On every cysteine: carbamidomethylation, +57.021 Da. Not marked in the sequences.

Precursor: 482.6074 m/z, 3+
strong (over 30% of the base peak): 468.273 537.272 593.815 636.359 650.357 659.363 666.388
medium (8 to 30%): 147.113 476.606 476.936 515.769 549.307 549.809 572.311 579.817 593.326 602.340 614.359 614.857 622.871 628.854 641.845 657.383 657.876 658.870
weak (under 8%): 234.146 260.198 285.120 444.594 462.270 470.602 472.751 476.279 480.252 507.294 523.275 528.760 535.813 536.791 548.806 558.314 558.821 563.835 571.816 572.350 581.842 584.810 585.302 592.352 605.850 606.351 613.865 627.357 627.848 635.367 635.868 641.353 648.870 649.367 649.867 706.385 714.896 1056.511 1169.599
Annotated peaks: [(147.113, "y1"), (260.198, "y2"), (285.120, "b3-H2O"), (444.594, "y11^3+"), (472.751, "b8^2+"), (476.606, "p-H2O^3+"), (476.936, "p-NH3^3+"), (507.294, "y8-NH3^2+"), (528.760, "b9-NH3^2+"), (537.272, "b9^2+"), (563.835, "y9-NH3^2+"), (572.350, "y9^2+"), (584.810, "b10-H2O^2+"), (585.302, "b10-NH3^2+"), (593.815, "b10^2+"), (613.865, "y10-H2O^2+"), (614.359, "y10-NH3^2+"), (622.871, "y10^2+"), (641.353, "b11-H2O^2+"), (641.845, "b11-NH3^2+"), (650.357, "b11^2+"), (657.383, "y11-H2O^2+"), (657.876, "y11-NH3^2+"), (666.388, "y11^2+"), (1056.511, "b9-NH3"), (1169.599, "b10-NH3")]
Call: [Carbamyl]-ASTLSRREELLK - likely, 80%
Precursor neutral mass: 1444.800 Da

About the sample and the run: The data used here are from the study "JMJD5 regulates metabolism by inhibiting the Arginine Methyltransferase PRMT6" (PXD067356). The study covers Homo sapiens and Mus musculus. Sample conditions: genotype: JMJD5 catalytically dead mutant. Proteolysis: trypsin. How were the spectra acquired? On Orbitrap Fusion Lumos, using HCD.